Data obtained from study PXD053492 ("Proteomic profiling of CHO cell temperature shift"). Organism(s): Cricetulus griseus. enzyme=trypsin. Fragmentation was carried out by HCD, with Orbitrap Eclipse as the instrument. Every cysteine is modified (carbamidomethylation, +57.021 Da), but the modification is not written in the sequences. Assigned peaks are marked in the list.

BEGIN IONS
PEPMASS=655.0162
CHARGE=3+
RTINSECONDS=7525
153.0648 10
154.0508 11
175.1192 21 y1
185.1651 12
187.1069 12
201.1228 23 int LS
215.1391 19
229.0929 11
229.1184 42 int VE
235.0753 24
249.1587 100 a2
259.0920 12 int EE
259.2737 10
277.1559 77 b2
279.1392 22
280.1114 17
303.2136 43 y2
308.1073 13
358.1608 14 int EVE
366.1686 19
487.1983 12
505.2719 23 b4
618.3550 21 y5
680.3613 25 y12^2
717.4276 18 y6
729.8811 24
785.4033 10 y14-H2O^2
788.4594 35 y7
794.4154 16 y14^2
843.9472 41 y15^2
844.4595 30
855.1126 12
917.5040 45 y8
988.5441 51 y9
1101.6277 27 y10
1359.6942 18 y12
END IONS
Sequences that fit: {"YLVEVEELAEAVLSDKR": "99%"}
Share of listed intensity explained: 72%
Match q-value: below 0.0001
Protein: p53 and DNA damage-regulated protein 1 (Pdrg1, G3HEA1)
Position in protein: 12-28
Residues the ladder does not order: Y1-L2, L13-D15